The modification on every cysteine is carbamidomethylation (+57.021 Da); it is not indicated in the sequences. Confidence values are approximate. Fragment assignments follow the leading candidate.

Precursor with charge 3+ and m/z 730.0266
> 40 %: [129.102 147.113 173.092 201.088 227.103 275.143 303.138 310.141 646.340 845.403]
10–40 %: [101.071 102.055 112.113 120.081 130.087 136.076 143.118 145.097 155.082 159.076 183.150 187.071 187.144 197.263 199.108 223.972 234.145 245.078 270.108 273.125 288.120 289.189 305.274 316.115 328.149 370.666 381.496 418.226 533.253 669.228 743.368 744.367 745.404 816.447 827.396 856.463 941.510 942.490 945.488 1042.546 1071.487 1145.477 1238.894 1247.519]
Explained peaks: y1 +K = 147.113 | y3 +AA = 289.189 | y3(2+) = 145.097 | y4 +E = 418.226 | y5 +D = 533.253 | y6 +L = 646.340 | y7 +V = 745.404 | y8 +A = 816.447 | y9 +E = 945.488 | b7 = 744.367 | b8 +T = 845.403 | b10 +PE = 1071.487 | y1-H2O = 129.102 | y1-NH3 = 130.087 | b8-H2O = 827.396 | a2 = 183.150 | int TPE-H2O = 310.141 | int DEA = 316.115 | int TPE = 328.149 | Imm-E = 102.055 | Imm-F = 120.081
Interpretation: LPGFEEATPETAEAVLDEAAK (prob. 99%)
Bonds covered: 11 of 20 | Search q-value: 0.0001 | Organism: Cupriavidus necator

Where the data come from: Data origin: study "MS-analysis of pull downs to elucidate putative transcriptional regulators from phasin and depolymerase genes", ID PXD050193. The specimen is from Cupriavidus necator H16. Sample conditions: strain: Re2058/pCB113 (derived from H16); material: promoter pull-down eluate from crude protein extract; medium: mineral salts medium with canola oil and urea; treatment: promoter DNA pull-down. Digestion enzyme: trypsin. Instrument: Q Exactive HF. Fragment peaks have been charge-reduced to 1+ wherever their charge could be determined.